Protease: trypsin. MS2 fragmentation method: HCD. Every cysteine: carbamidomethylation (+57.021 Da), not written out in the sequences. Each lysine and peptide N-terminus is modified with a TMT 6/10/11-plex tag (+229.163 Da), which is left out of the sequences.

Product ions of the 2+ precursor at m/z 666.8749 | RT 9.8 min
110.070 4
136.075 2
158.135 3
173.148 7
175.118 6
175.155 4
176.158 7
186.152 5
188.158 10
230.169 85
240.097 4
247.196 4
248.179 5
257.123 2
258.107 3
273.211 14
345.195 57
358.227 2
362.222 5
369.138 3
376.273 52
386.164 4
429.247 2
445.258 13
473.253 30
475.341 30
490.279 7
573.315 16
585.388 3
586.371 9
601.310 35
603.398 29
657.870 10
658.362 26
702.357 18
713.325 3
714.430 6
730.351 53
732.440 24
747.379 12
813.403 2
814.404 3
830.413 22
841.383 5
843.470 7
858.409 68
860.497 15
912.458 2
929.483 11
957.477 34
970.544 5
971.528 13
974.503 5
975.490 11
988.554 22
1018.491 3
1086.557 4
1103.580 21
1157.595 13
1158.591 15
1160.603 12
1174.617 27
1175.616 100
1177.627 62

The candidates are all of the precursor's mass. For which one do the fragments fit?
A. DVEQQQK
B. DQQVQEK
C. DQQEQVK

Option C. Matched b and y ions by option: 6 for A, 8 for B and 12 for C.

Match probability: 99%
Peak identities:
ion	m/z
intact tag	230.17
internal QE-H2O	240.10
internal QQ	257.12
internal QE	258.11
b1	345.20
y1	376.27
internal QQE	386.16
a2	445.26
b2	473.25
y2	475.34
a3	573.32
y3-H2O	585.39
y3-NH3	586.37
b3	601.31
y3	603.40
prec-H2O 2+	657.87
prec-NH3 2+	658.36
a4	702.36
b4-NH3	713.33
y4-H2O	714.43
b4	730.35
y4	732.44
a5	830.41
b5-NH3	841.38
y5-NH3	843.47
b5	858.41
y5	860.50
a6	929.48
b6	957.48
y6-H2O	970.54
y6-NH3	971.53
y6	988.55